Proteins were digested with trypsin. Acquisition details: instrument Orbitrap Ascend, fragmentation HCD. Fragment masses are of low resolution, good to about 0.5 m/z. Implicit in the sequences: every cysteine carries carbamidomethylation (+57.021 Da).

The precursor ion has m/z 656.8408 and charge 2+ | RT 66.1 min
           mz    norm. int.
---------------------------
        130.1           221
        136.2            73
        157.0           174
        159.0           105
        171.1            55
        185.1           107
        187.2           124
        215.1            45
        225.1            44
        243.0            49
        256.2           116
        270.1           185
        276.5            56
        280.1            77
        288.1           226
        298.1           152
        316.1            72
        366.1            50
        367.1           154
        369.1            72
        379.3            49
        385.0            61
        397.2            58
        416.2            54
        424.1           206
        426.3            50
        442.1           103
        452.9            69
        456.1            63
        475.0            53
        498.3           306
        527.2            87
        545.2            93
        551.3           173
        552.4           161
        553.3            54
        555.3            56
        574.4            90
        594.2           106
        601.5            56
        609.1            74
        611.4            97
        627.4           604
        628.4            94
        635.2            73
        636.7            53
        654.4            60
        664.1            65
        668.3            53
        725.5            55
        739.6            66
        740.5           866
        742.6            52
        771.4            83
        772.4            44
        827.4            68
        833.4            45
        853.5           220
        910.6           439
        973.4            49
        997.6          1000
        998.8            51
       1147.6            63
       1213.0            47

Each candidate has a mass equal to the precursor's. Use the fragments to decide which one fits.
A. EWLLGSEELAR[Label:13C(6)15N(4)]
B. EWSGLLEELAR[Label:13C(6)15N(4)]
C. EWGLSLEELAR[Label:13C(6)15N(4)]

Answer: B
Matched b and y ion counts: 8 for A, 11 for B and 9 for C.

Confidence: firm
Identified fragments:
  185.1 y1+
  256.2 y2+
  498.3 y4+
  627.4 y5+
  740.5 y6+
  853.5 y7+
  910.6 y8+
  456.1 y8++
  997.6 y9+
  316.1 b2+
  298.1 b2-H2O+
  442.1 b4-H2O+
  555.3 b5-H2O+
  668.3 b6-H2O+
  288.1 a2+
  159.0 immonium W
  628.4 y5+ M+1